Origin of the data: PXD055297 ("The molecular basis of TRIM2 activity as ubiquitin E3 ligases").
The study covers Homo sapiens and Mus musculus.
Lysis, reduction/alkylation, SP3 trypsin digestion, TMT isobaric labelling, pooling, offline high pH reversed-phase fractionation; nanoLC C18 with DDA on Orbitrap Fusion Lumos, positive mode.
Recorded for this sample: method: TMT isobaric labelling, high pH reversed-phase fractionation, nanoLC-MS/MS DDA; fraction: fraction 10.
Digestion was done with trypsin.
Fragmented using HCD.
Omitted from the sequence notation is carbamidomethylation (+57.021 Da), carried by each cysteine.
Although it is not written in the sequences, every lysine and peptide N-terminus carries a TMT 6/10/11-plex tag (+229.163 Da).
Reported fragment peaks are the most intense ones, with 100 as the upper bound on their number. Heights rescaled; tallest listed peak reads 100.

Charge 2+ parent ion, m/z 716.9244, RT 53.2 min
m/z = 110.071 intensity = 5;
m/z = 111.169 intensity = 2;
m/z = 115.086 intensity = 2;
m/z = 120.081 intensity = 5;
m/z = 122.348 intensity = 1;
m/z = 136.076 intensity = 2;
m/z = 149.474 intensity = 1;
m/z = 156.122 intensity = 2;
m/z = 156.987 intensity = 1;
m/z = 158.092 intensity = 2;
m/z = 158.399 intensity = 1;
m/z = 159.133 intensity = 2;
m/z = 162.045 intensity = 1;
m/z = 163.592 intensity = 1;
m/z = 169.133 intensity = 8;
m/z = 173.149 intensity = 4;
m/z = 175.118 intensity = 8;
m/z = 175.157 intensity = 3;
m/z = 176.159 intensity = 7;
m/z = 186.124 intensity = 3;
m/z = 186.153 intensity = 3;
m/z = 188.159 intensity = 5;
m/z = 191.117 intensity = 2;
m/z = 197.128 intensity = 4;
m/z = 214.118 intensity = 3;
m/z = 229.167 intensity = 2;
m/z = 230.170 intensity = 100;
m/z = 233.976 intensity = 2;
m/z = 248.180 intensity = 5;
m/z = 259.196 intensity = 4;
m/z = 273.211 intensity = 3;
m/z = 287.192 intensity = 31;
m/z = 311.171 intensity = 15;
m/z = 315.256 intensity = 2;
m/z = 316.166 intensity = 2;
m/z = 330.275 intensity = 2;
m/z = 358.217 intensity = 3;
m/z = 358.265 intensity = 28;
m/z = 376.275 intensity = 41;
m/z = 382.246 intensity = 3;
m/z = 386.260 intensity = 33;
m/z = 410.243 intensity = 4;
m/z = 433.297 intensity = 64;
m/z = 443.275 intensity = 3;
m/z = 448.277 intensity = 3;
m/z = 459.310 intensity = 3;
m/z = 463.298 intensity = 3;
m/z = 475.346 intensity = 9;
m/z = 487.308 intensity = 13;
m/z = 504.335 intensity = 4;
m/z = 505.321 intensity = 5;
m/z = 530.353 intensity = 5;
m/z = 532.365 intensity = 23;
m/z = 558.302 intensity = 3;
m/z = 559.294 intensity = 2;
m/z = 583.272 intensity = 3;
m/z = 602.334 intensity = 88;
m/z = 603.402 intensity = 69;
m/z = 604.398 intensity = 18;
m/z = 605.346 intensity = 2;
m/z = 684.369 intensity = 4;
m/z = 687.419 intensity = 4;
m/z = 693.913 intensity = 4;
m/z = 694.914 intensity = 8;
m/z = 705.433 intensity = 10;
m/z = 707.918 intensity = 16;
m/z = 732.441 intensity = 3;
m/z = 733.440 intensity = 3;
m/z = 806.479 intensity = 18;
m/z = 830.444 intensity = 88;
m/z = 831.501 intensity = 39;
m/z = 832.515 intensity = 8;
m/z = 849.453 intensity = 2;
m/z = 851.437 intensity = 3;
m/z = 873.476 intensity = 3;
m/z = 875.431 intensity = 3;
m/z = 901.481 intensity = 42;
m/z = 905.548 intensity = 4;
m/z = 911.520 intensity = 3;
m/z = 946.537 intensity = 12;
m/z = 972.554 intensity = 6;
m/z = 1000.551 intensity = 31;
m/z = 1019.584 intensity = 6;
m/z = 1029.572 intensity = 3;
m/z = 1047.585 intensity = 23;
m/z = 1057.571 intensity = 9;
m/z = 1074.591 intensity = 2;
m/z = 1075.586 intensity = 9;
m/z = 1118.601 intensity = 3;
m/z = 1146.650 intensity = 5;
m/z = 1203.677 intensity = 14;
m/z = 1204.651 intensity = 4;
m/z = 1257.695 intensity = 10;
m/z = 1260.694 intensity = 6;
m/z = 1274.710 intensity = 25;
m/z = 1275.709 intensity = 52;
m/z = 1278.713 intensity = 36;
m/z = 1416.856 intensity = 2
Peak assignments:
ion	m/z
cleaved tag	230.170
a_1	259.196
b_1	287.192
a_2	358.265
y_1	376.275
b_2	386.260
y_2	433.297
a_3	459.310
b_3	487.308
y_3	532.365
b_4	602.334
y_4	603.402
precursor-H2O++	707.918
b_6	830.444
b_7	901.481
y_7	946.537
a_8	972.554
b_8	1000.551
y_8-H2O	1029.572
y_8	1047.585
b_9	1057.571
y_9	1146.650
Best hit: GVTDLDAVGK [very strong]
PTMs: only the fixed ones; Monoisotopic mass: 1431.8339 Da; Precursor mass error: +0.2 ppm; Explained intensity: 61%; Cleavages seen: 8 of 9; Precursor neutral mass: 1431.834 Da; Residues whose order the peaks leave open: L5-D6